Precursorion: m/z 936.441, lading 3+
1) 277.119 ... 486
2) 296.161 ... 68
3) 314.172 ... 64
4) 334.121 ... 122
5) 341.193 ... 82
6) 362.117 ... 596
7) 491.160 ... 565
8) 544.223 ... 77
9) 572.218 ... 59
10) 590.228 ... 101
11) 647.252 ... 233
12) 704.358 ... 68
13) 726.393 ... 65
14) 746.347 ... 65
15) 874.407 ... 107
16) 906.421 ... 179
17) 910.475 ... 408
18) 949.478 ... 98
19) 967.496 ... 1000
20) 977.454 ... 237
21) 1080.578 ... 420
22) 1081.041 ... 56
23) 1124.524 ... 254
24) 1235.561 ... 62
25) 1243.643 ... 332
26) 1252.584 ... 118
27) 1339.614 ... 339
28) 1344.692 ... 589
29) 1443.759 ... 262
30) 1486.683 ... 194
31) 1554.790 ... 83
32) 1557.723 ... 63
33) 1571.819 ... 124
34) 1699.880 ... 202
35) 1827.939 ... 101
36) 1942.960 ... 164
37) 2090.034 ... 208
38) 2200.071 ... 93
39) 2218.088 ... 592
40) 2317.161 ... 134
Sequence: C(pyrocam)AFEVGAFDQGAQVTYLGPSGSQIGHK
Chance of being right: 70%
Assigned peaks: 277.119 = int(FE), 334.121 = a(3), 341.193 = y(3), 362.117 = b(3), 491.160 = b(4), 572.218 = b(5)-18, 590.228 = b(5), 647.252 = b(6), 726.393 = y(7), 910.475 = y(9), 949.478 = y(10)-18, 967.496 = y(10), 1080.578 = y(11), 1081.041 = y(21)^2, 1243.643 = y(12), 1344.692 = y(13), 1443.759 = y(14), 1554.790 = y(15)-17, 1571.819 = y(15), 1699.880 = y(17), 1827.939 = y(18), 1942.960 = y(19), 2090.034 = y(20), 2200.071 = y(22)-18, 2218.088 = y(22), 2317.161 = y(23)

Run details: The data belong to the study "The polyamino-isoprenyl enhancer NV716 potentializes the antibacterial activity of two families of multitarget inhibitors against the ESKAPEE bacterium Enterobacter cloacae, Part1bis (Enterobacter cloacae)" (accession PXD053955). The sample was prepared from Enterobacter cloacae. Experimental condition: strain: ATCC 23355; material: cell lysate; extract: streptavidin enrichment of click-labelled proteins. Enzyme used for proteolysis: trypsin. Source instrument: Q Exactive Plus. Fragment m/z values are singly charged equivalents where a charge could be assigned, and as recorded otherwise.